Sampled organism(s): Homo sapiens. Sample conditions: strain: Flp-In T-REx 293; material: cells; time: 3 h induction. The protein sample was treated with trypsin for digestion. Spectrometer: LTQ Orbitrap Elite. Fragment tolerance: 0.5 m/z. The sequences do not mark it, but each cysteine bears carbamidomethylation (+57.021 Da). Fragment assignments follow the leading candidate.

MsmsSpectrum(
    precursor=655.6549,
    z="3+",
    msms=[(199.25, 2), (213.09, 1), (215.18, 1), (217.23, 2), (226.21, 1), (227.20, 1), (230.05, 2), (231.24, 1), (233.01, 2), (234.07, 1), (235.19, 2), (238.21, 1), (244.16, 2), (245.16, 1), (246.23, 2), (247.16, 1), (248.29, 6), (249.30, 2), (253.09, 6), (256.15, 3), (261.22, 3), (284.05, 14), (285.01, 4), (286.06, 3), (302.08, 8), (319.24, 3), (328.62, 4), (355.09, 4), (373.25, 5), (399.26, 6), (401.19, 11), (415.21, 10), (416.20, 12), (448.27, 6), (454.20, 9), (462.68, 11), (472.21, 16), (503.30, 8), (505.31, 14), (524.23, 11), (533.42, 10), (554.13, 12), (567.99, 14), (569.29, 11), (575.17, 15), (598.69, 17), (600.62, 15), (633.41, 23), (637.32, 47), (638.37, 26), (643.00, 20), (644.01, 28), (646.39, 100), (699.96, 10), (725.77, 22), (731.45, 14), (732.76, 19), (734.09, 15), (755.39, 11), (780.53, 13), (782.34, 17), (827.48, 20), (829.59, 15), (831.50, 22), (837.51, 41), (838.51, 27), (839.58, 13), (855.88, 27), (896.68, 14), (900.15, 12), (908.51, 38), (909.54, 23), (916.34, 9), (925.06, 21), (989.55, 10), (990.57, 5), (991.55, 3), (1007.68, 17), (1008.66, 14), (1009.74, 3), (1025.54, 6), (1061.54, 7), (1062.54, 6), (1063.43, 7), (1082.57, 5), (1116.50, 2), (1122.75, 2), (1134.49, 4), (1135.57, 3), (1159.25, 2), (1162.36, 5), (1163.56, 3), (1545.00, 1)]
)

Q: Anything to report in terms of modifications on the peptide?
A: Yes. What should be reported: a SILAC label on K19.

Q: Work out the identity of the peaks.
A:
  831.50 y7
  416.20 y7^2
  554.13 y10^2
  646.39 y12^2
  732.76 y14^2
  782.34 y15^2
  916.34 b10
  1063.43 b11
  1134.49 b12
  567.99 b12^2
  248.29 y2-17
  1116.50 b12-18
  1135.57 b12 isotope

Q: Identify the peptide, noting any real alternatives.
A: {"DATNVGDEGGFAPNILENK[Label:2H(4)]": "99%"}

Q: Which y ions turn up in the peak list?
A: y7, y10, y12, y14 and y15.

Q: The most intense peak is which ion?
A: m/z 646.39 corresponds to y12^2, i.e. the last 12 residues (EGGFAPNILENK), charge 2+.

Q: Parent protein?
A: Alpha-enolase (ENO1, P06733), residues 203 to 221.